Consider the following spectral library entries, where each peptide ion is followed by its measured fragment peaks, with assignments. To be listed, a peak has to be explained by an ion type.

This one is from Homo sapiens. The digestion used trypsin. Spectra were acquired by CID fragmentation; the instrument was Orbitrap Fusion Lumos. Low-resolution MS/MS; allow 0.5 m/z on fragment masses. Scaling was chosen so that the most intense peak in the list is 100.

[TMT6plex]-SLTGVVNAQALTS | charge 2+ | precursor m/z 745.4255
<pre>
736.45;100 prec-18^2
786.58;39 b6
1170.75;27 b10
1099.76;23 b9
687.51;23 b5
704.42;22 y7
971.71;18 b8
803.39;14 y8
1283.80;12 b11
900.49;9 b7
</pre>
Assignment confidence: 0.99

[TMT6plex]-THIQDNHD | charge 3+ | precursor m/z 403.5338
<pre>
468.32;100 b2
397.87;90 prec-18^3
359.24;50 b7^3
371.27;36 y6^2
385.25;30 y3
628.31;27 y5
469.81;25 b6^2
412.75;23 b5^2
500.19;22 y4
355.28;20 b4^2
610.28;18 y5-18
291.18;12 b3^2
581.41;11 b3
538.45;10 b7^2
331.19;9 b1
386.27;5 y3 iso1
741.31;5 y6
271.12;4 y2
582.61;3 b3 iso1
</pre>
Assignment confidence: 0.99

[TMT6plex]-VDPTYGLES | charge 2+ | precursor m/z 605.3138
<pre>
596.36;100 prec-18^2
975.62;54 b7
805.53;28 b5
862.54;25 b6
642.44;15 b4
568.29;10 y5
235.14;9 y2
217.14;8 y2-18
405.22;7 y4
444.26;5 b2
387.23;4 y4-18
766.44;3 y7
569.44;2 y5 iso1
</pre>
Assignment confidence: 0.99

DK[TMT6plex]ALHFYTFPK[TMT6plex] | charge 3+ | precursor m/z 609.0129
<pre>
641.47;100 y8^2
676.97;86 y9^2 or b9^2
473.40;73 y2 or b2
544.48;45 b3
584.91;21 y7^2
657.53;11 b4
632.57;6 y8-18^2
1168.61;4 y7
545.45;3 b3 iso1
376.31;3 y1
575.85;2 y7-18^2
</pre>
Assignment confidence: 0.85